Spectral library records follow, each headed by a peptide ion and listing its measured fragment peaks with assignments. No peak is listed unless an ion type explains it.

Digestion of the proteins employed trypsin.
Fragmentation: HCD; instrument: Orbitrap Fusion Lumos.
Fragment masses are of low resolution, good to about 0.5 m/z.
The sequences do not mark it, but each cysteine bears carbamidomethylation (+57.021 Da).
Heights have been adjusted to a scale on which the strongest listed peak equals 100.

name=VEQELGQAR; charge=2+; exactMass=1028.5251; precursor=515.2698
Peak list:
mz 175.09; I 8; assignment y1
mz 201.15; I 43; assignment a2
mz 229.11; I 28; assignment b2
mz 246.17; I 10; assignment y2
mz 329.22; I 3; assignment a3
mz 357.24; I 14; assignment b3
mz 374.30; I 8; assignment y3
mz 392.38; I 53; assignment y7-H2O^2
mz 431.28; I 78; assignment y4
mz 432.22; I 17; assignment y4 isotope
mz 486.30; I 8; assignment b4
mz 487.31; I 3; assignment b4 isotope
mz 544.37; I 61; assignment y5
mz 545.35; I 17; assignment y5 isotope
mz 673.43; I 66; assignment y6
mz 674.42; I 22; assignment y6 isotope
mz 783.49; I 7; assignment y7-H2O
mz 784.49; I 29; assignment b7
mz 785.44; I 12; assignment b7 isotope
mz 801.47; I 100; assignment y7
mz 802.46; I 44; assignment y7 isotope
mz 912.52; I 10; assignment y8-H2O
mz 930.54; I 24; assignment y8
mz 931.50; I 10; assignment y8 isotope
Estimated probability: 99%

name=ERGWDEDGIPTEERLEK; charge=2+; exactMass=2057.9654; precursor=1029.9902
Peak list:
mz 286.24; I 5; assignment b2
mz 529.35; I 9; assignment b4
mz 545.38; I 13; assignment y4
mz 644.40; I 25; assignment b5
mz 645.32; I 11; assignment b5 isotope
mz 674.51; I 12; assignment y5
mz 785.52; I 6; assignment y6-H2O
mz 870.50; I 9; assignment b7-H2O
mz 888.49; I 40; assignment b7
mz 889.44; I 18; assignment b7 isotope
mz 957.26; I 33; assignment b16^2
mz 984.54; I 6; assignment y8-NH3
mz 1001.60; I 14; assignment y8
mz 1002.64; I 9; assignment y8 isotope
mz 1021.34; I 100; assignment p-H2O^2
mz 1058.50; I 11; assignment b9
mz 1059.47; I 5; assignment b9 isotope
mz 1171.70; I 38; assignment y10
mz 1172.67; I 22; assignment y10 isotope
mz 1385.70; I 8; assignment b12
mz 1415.74; I 16; assignment y12
mz 1416.74; I 13; assignment y12 isotope
Estimated probability: 99%

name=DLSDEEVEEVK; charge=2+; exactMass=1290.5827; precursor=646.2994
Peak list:
mz 201.17; I 100; assignment a2
mz 229.17; I 22; assignment b2
mz 246.17; I 12; assignment y2
mz 288.23; I 2; assignment a3
mz 298.16; I 2; assignment b3-H2O
mz 316.17; I 4; assignment b3
mz 357.27; I 6; assignment y3-H2O
mz 375.25; I 7; assignment y3
mz 376.32; I 2; assignment y3 isotope
mz 413.22; I 2; assignment b4-H2O
mz 486.33; I 5; assignment y4-H2O
mz 504.27; I 16; assignment y4
mz 505.22; I 3; assignment y4 isotope
mz 542.25; I 3; assignment b5-H2O
mz 560.28; I 6; assignment b5
mz 586.44; I 2; assignment y5-NH3
mz 603.41; I 14; assignment y5
mz 604.35; I 5; assignment y5 isotope
mz 671.23; I 3; assignment b6-H2O
mz 689.31; I 5; assignment b6
mz 690.28; I 2; assignment b6 isotope
mz 714.44; I 3; assignment y6-H2O
mz 732.44; I 15; assignment y6
mz 733.43; I 5; assignment y6 isotope
mz 843.49; I 6; assignment y7-H2O
mz 861.46; I 20; assignment y7
mz 862.47; I 7; assignment y7 isotope
mz 917.43; I 3; assignment b8
mz 976.50; I 22; assignment y8
mz 977.45; I 8; assignment y8 isotope
mz 1045.52; I 6; assignment y9-H2O
mz 1063.50; I 72; assignment y9
mz 1064.52; I 36; assignment y9 isotope
Estimated probability: 99%

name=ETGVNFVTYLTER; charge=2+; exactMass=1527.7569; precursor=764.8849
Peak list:
mz 157.05; I 2; assignment y1-H2O
mz 175.08; I 8; assignment y1
mz 203.08; I 4; assignment a2
mz 213.15; I 4; assignment b2-H2O
mz 231.10; I 4; assignment b2
mz 270.12; I 10; assignment b3-H2O
mz 287.23; I 2; assignment y2-NH3
mz 288.12; I 13; assignment b3
mz 304.25; I 4; assignment y2
mz 359.19; I 9; assignment a4
mz 369.21; I 13; assignment b4-H2O
mz 405.22; I 15; assignment y3
mz 406.18; I 2; assignment y3 isotope
mz 483.24; I 8; assignment b5-H2O
mz 484.22; I 10; assignment b5-NH3
mz 485.27; I 2; assignment b5-NH3 isotope
mz 501.21; I 4; assignment b5
mz 518.33; I 19; assignment y4
mz 519.37; I 5; assignment y4 isotope
mz 630.30; I 17; assignment b6-H2O
mz 648.40; I 3; assignment b6
mz 681.40; I 23; assignment y5
mz 682.37; I 7; assignment y5 isotope
mz 729.38; I 2; assignment b7-H2O
mz 747.38; I 3; assignment b7
mz 782.46; I 83; assignment y6
mz 783.43; I 30; assignment y6 isotope
mz 863.59; I 3; assignment y7-H2O
mz 881.50; I 72; assignment y7
mz 882.48; I 29; assignment y7 isotope
mz 1028.59; I 49; assignment y8
mz 1029.58; I 27; assignment y8 isotope
mz 1125.58; I 8; assignment y9-NH3
mz 1126.61; I 5; assignment y9-NH3 isotope
mz 1142.61; I 100; assignment y9
mz 1143.62; I 51; assignment y9 isotope
mz 1241.69; I 6; assignment y10
mz 1242.70; I 5; assignment y10 isotope
mz 1281.63; I 2; assignment y11-NH3
mz 1298.67; I 20; assignment y11
mz 1299.69; I 17; assignment y11 isotope
Estimated probability: 99%